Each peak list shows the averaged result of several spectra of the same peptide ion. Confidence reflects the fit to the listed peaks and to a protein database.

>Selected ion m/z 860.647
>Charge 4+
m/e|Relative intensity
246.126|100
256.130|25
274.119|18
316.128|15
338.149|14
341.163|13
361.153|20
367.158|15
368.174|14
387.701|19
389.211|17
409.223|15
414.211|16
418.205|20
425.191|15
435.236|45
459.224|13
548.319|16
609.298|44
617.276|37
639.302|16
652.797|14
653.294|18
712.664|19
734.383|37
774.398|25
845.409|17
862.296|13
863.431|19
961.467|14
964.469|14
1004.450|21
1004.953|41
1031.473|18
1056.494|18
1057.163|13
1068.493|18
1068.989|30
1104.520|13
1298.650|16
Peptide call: C[Carbamidomethyl]LSNTRITGDDAPGETWHMVFSTEGEIPYR
Assignment confidence: good, 90%
Close rivals: none in contention
Formula: C148H223N41O50S2
Matched intensity: 55%
Backbone bonds with an ion: 9 of 29
Order not shown by the fragments: C1-L2, N4-D11, P13-S22, G25-E26, P28-R30
Assignments:
246.126,a2
274.119,b2
361.153,b3
368.174,HMV internal
414.211,b7-18^2
418.205,y3-17
425.191,TWH internal
435.236,y3
459.224,SNTR internal
548.319,y4
617.276,b11^2
652.797,b12^2
653.294,b12^2 M+1
712.664,y18^3
734.383,y6
863.431,y7
964.469,y8
1068.493,y18^2
1068.989,y18^2 M+1

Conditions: Sample organism: Zea mays. Peptide fragmentation: CID.